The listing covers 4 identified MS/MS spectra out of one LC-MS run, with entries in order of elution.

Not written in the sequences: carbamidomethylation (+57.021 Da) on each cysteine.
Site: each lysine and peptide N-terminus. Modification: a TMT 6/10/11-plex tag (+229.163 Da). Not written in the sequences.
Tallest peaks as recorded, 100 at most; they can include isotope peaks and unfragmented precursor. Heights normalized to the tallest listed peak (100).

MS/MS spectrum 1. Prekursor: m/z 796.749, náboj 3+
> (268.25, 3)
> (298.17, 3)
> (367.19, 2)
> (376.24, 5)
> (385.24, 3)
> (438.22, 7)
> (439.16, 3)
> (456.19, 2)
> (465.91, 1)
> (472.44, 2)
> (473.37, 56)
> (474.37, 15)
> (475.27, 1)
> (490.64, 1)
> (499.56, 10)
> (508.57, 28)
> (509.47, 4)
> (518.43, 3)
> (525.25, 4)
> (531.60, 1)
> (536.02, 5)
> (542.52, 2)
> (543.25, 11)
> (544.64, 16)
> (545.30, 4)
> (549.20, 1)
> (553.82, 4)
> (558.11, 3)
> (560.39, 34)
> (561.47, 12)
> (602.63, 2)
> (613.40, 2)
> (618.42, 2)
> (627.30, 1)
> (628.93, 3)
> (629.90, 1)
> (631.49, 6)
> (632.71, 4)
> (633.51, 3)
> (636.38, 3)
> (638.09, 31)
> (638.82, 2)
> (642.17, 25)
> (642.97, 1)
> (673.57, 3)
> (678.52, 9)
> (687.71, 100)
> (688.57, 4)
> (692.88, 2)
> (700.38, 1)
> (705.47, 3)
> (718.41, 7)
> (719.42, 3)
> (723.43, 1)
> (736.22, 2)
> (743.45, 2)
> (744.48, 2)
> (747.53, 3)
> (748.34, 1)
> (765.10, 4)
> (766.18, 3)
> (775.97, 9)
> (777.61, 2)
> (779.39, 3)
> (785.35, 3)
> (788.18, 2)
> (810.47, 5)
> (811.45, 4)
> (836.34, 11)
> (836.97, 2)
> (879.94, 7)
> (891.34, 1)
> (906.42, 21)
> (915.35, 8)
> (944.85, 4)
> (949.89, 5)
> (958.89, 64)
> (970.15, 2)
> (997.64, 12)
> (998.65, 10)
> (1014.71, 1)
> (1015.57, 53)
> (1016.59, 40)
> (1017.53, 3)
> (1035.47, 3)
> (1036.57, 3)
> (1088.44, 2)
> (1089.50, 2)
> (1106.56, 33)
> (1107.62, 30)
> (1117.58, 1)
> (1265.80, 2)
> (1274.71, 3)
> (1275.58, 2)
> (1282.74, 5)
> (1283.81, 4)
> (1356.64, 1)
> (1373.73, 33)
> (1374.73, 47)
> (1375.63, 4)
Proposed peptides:
#1 AETSEGSGSAPAVPEASASPK	very strong, 99%
Assigned peaks:
376.24 y1
473.37 y2
474.37 y2 M+1
508.57 y8^2
544.64 b10-18^2
553.82 b10^2
560.39 y3
561.47 y3 M+1
613.40 y4-18
618.42 b4
628.93 b12-18^2
631.49 y4
638.09 b12^2
642.17 y11^2
678.52 b13-18^2
687.71 b13^2
718.41 y5
747.53 b5
748.34 b5 M+1
836.34 b16^2
906.42 b18-18^2 or b18-17^2
915.35 b18^2
958.89 b19^2
997.64 y8-18
998.65 y8-18 M+1
1015.57 y8
1016.59 y8 M+1
1035.47 b9
1106.56 b10
1274.71 b12
1275.58 b12 M+1
1282.74 y11
1283.81 y11 M+1
1373.73 b13

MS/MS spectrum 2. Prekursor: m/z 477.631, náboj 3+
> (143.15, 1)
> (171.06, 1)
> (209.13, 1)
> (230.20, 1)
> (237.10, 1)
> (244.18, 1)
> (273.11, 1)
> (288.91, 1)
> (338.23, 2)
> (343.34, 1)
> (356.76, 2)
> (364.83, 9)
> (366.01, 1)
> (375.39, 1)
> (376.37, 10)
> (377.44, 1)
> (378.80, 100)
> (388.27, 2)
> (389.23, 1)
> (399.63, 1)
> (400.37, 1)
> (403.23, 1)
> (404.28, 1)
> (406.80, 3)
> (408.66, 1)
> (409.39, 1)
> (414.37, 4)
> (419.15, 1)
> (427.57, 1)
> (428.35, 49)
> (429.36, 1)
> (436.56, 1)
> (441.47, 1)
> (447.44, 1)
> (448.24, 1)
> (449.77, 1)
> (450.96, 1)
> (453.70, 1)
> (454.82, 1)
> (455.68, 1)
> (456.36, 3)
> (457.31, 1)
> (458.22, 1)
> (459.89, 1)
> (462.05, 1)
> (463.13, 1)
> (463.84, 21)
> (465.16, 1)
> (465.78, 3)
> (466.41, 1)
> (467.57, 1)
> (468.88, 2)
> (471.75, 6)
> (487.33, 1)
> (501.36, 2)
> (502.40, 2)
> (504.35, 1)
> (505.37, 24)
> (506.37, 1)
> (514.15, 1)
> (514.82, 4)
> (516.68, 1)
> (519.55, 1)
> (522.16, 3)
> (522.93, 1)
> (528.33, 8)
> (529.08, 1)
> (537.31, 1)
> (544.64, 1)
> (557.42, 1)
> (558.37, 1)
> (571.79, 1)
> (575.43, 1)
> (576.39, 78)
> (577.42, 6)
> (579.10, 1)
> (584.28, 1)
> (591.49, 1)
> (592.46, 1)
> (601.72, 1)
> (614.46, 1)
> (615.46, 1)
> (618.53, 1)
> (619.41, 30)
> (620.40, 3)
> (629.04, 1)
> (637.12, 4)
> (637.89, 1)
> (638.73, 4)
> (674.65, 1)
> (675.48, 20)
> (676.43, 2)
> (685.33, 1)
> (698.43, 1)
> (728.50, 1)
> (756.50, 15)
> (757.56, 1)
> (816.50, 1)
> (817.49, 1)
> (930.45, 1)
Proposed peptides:
#1 LIYHVAEK	very strong, 99%
Assigned peaks:
338.23 y4^2
376.37 y1
377.44 y1 M+1
378.80 b4^2
406.80 y5^2
428.35 a2 or b5^2
456.36 b2
457.31 b2 M+1
463.84 b6^2
471.75 parent-18^3
505.37 y2
506.37 y2 M+1
528.33 b7^2
576.39 y3
577.42 y3 M+1
619.41 b3
620.40 b3 M+1
675.48 y4
676.43 y4 M+1
756.50 b4
757.56 b4 M+1

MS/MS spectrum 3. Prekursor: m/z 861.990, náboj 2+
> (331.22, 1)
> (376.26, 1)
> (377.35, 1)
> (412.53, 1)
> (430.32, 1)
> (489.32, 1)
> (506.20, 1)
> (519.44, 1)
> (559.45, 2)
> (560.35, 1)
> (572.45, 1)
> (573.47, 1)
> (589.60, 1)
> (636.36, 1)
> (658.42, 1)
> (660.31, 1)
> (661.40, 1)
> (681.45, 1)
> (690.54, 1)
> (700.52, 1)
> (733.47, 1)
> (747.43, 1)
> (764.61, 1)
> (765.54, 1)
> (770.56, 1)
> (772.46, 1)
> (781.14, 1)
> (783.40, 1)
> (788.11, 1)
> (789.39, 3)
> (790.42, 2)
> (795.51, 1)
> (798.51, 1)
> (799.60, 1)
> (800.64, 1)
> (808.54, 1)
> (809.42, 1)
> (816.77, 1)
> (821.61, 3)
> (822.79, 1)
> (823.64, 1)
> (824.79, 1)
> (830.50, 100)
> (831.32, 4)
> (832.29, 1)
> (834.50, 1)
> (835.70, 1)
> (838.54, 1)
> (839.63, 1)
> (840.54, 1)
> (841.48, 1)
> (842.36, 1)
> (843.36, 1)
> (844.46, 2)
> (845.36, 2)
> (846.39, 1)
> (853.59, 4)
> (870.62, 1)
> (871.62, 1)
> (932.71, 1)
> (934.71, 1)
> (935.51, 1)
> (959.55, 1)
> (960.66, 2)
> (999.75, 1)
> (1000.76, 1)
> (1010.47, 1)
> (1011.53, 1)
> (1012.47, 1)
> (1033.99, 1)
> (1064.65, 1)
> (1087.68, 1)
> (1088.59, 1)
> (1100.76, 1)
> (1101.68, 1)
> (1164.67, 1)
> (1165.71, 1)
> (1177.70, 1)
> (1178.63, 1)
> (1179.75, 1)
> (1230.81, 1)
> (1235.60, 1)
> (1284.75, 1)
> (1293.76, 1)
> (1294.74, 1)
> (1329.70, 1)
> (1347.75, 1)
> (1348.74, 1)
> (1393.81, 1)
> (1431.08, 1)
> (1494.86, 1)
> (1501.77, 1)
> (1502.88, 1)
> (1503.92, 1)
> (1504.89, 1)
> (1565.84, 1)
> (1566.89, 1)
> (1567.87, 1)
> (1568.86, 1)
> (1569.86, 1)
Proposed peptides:
#1 TVETEAVQM(+15.99)LK	strong, 90%
Assigned peaks:
789.39 b5
790.42 b5 M+1

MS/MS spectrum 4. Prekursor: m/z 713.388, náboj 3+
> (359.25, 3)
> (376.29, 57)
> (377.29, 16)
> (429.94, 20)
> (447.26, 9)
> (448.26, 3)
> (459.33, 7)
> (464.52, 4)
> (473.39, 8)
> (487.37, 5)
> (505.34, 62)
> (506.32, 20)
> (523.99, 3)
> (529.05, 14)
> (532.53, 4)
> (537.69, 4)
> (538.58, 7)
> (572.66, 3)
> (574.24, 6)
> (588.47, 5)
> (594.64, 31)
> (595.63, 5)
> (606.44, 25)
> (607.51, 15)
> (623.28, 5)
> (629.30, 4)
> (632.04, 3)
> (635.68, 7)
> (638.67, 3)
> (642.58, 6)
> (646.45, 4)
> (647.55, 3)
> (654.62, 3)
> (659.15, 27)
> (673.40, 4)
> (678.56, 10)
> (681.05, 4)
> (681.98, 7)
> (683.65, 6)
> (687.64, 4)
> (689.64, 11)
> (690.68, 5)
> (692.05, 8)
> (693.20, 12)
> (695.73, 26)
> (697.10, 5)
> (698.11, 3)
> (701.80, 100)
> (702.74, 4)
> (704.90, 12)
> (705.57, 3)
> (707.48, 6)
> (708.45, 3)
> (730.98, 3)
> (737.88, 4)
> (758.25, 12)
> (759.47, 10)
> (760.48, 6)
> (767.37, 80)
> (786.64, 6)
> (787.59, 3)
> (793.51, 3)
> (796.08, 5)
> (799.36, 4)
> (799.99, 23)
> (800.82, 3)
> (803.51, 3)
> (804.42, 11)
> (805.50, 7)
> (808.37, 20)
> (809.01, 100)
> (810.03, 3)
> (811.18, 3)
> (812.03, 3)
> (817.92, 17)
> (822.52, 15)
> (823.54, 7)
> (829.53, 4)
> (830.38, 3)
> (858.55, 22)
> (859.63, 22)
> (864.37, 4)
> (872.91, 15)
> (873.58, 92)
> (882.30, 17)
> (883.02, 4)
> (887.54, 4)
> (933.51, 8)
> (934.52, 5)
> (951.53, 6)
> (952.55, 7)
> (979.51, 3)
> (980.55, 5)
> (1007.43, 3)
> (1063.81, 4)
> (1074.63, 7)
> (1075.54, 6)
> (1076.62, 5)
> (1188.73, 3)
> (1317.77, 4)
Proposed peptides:
#1 ESSLLVSELEDTTEK	very strong, 99%
Assigned peaks:
376.29 y1
377.29 y1 M+1
429.94 b6^2
473.39 b7^2
487.37 y2-18
505.34 y2
506.32 y2 M+1
529.05 b8-18^2
594.64 b9^2
606.44 y3
646.45 b4
659.15 b10^2
767.37 b12^2
803.51 y12^2
804.42 y5-18
808.37 b13-18^2
817.92 b13^2
822.52 y5
823.54 y5 M+1
858.55 b6
872.91 b14-18^2
933.51 y6-18
951.53 y6
1074.63 b8

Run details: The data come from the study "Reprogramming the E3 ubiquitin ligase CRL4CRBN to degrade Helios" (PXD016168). Sample organism: Homo sapiens. Recorded for this sample: run type: fraction series; strain: Jurkat; material: cells; health: T-cell acute lymphoblastic leukemia cell line; time: 4 hours; tmt channels: vehicle (DMSO) x3, ALV1 1 µM, ALV2 1 µM; fraction: 8. Enzyme used for proteolysis: trypsin. Spectra were recorded on Orbitrap Fusion Lumos using CID fragmentation. MS2 resolution: low (0.5 m/z tolerance).